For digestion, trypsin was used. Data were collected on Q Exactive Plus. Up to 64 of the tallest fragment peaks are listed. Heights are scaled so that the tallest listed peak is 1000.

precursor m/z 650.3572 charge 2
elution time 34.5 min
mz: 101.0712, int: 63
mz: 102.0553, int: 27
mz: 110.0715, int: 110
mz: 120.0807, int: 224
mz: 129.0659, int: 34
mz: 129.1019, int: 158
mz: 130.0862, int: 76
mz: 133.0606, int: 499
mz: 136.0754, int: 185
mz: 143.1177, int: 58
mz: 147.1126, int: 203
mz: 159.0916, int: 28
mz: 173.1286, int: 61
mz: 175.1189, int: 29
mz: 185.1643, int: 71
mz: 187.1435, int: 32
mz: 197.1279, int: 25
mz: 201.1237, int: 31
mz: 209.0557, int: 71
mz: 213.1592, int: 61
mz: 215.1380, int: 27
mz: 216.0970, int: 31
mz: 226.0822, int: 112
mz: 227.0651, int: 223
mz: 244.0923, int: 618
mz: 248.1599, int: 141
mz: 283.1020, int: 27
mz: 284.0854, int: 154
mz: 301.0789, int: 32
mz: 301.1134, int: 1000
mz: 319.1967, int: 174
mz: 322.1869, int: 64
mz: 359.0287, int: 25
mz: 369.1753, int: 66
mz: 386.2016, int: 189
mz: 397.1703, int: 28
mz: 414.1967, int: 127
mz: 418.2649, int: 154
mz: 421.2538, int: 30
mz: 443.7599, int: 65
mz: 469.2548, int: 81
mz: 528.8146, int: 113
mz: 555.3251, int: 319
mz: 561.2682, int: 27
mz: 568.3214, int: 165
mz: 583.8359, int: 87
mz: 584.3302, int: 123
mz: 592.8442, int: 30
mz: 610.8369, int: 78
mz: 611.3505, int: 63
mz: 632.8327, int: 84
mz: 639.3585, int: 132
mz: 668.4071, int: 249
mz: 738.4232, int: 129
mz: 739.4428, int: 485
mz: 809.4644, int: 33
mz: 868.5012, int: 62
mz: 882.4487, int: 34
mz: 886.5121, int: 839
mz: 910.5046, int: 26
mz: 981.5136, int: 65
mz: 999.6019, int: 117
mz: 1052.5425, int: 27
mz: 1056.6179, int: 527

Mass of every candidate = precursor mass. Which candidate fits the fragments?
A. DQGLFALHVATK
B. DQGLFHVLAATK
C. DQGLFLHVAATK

Selected: A, DQGLFALHVATK. Matched b and y fragment ions: 20 for A, 16 for B and 16 for C.

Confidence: 99%
Assigned peaks: 101.0712 -> immonium Q, 110.0715 -> immonium H, 120.0807 -> immonium F, 129.1019 -> y1-H2O, 130.0862 -> y1-NH3, 147.1126 -> y1, 216.0970 -> a2, 226.0822 -> b2-H2O, 227.0651 -> b2-NH3, 244.0923 -> b2, 248.1599 -> y2, 283.1020 -> b3-H2O, 284.0854 -> b3-NH3, 301.1134 -> b3, 319.1967 -> y3, 322.1869 -> int(ALH), 386.2016 -> a4, 397.1703 -> b4-NH3, 414.1967 -> b4, 418.2649 -> y4, 421.2538 -> int(ALHV), 443.7599 -> y8 2+, 469.2548 -> int(FALH), 528.8146 -> y10 2+, 555.3251 -> y5, 561.2682 -> b5, 583.8359 -> y11-H2O 2+, 584.3302 -> y11-NH3 2+, 592.8442 -> y11 2+, 668.4071 -> y6, 739.4428 -> y7, 868.5012 -> y8-H2O, 882.4487 -> b8, 886.5121 -> y8, 981.5136 -> b9, 999.6019 -> y9, 1052.5425 -> b10, 1056.6179 -> y10